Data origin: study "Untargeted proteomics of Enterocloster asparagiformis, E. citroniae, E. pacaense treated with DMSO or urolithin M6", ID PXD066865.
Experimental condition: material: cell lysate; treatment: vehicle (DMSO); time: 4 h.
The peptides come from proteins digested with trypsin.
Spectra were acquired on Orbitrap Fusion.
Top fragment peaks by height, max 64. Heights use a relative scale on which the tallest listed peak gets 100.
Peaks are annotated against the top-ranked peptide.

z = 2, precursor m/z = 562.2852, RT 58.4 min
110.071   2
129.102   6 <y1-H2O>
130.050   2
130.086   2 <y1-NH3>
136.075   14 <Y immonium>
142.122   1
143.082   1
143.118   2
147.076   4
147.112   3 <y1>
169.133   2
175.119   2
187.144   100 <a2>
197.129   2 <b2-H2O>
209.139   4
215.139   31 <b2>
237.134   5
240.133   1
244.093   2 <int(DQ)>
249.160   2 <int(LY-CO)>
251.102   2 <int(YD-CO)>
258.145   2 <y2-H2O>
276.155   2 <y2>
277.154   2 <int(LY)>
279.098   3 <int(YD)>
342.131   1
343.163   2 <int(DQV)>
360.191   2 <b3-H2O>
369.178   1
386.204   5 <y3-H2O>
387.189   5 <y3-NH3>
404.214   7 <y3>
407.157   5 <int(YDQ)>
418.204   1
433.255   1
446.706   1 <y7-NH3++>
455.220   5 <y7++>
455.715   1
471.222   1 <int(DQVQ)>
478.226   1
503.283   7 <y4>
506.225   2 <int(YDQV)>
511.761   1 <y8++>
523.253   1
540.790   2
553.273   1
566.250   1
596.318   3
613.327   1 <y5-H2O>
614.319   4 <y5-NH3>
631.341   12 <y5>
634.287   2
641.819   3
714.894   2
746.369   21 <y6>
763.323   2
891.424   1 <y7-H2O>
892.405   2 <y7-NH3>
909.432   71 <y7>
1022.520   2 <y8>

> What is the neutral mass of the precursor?
(m/z − 1.00728) × 2 = 1122.556 Da.

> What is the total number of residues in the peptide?
9 residues.

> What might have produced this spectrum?
#1 TLYDQVQEK: 0.99

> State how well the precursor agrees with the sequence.
From the calculated m/z, 562.2851, an error of +0.1 ppm follows.